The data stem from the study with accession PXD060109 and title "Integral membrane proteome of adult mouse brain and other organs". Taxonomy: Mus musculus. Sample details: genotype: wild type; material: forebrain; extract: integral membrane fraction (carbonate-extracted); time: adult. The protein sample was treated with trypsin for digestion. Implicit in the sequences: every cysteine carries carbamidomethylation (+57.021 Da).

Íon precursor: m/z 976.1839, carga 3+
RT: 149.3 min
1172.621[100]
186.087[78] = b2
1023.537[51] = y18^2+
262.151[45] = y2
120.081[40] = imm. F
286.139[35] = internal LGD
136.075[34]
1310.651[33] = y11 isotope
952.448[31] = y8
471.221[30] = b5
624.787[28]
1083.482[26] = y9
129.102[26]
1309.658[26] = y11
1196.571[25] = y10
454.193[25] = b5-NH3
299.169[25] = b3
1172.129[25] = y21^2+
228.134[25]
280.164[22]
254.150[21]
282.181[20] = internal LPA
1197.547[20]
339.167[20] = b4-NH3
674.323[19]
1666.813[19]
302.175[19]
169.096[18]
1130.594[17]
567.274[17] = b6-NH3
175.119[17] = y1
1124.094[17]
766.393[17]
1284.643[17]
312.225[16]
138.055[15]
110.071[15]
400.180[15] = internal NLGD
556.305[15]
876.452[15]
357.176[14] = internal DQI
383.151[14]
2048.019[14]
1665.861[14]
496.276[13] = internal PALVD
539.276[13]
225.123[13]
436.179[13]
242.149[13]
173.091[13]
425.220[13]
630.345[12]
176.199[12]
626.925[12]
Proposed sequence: ANLGDLPSLPALVDQILLMADFNKDSR
Estimated probability: 90%
Calculated mass: 2925.5270 Da; From protein: Divergent protein kinase domain 1B (Dipk1b, Q99ML4); Observed mass: 2925.530 Da; Order not shown by the fragments: A1-N2, G4-D5, P7-L9, P10-I16, A20-D25